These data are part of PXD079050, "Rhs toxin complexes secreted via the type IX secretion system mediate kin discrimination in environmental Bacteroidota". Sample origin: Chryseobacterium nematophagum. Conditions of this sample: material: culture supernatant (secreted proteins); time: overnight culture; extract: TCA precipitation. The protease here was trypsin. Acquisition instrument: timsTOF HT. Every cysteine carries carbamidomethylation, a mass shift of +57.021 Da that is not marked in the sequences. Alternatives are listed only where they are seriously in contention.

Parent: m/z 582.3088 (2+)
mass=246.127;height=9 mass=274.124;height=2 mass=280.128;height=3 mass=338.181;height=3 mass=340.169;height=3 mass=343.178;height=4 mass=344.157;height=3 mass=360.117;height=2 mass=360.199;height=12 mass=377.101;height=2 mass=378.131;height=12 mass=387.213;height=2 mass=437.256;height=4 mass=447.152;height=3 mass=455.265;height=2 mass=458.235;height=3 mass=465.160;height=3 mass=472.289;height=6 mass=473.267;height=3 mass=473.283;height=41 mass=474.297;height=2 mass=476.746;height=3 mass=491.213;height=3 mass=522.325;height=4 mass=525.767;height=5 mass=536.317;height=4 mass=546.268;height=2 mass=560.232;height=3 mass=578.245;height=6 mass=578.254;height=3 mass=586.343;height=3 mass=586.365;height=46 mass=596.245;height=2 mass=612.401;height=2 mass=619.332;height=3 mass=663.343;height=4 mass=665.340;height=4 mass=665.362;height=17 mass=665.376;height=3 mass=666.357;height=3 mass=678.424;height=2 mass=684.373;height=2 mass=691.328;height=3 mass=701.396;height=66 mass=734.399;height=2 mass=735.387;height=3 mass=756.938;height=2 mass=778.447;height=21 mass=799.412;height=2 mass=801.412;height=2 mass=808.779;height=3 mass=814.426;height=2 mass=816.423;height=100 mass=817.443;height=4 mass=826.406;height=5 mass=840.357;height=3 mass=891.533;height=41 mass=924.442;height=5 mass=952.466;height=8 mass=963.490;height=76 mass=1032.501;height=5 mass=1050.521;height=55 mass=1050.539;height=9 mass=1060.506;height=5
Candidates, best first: {"LSFDDLINAR": "near certain"}
Modifications: none | Chemical formula: C51H82N14O17 | Calculated monoisotopic mass: 1162.5982 Da | Precursor mass error: +4.1 ppm | Matched intensity: 65% | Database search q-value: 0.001 | Organism: Chryseobacterium nematophagum | Neutral mass: 1162.603 Da | Peptide ends: one end was not made by the enzyme | Residues whose order the peaks leave open: N8-R10
Fragment assignments:
y3: 360.199
y4: 473.283
y5: 586.365
y6: 701.396
y7: 816.423
y8: 963.490
y9: 1050.521
y9 2+: 525.767
b5: 578.245
b6: 691.328
y6-NH3: 684.373
y9-H2O: 1032.501
b5-H2O: 560.232
FDD internal: 378.131
SFDD internal: 465.160
FDDL internal: 491.213